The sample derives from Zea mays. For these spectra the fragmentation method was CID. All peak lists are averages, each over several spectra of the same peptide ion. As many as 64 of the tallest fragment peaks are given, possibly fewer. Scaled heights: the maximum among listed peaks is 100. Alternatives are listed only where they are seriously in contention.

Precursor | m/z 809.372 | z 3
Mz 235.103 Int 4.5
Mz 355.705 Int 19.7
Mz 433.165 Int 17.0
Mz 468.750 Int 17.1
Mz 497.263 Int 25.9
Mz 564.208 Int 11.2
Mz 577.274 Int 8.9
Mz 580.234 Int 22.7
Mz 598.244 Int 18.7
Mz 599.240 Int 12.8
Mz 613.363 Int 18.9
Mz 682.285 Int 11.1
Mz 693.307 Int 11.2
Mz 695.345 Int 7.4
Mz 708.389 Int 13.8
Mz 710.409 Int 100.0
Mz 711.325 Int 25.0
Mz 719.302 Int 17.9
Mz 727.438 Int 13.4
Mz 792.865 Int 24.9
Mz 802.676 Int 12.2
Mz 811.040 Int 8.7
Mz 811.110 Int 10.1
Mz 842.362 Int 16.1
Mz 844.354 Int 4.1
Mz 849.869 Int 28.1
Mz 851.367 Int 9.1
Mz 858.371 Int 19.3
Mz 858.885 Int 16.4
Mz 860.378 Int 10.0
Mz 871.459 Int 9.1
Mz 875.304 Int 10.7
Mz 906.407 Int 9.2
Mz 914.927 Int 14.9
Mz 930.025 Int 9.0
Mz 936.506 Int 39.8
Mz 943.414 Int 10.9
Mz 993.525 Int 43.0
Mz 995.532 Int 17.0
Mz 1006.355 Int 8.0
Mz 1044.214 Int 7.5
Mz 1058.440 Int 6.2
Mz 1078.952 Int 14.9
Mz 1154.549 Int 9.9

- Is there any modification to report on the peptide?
  Yes. To report: carbamidomethylation on C12.

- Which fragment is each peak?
  y5 at 613.363 | y6 at 710.409 | y6²⁺ at 355.705 | y8 at 936.506 | y8²⁺ at 468.750 | y9 at 993.525 | y9²⁺ at 497.263 | y10²⁺ at 577.274 | y14²⁺ at 792.865 | y15²⁺ at 858.371 | y16²⁺ at 914.927 | b5 at 598.244 | b6 at 711.325 | b7 at 842.362 | b8 at 943.414 | b9 at 1058.440 | y15-NH3²⁺ at 849.869 | y16-NH3²⁺ at 906.407 | b4-H2O at 433.165 | b5-H2O at 580.234 | b6-H2O at 693.307 | a2 at 235.103 | b5+i at 599.240 | y15²⁺+i at 858.885

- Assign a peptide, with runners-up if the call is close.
  DFSTFIMTDNTC[Carbamidomethyl]GPEPPLVER (near certain)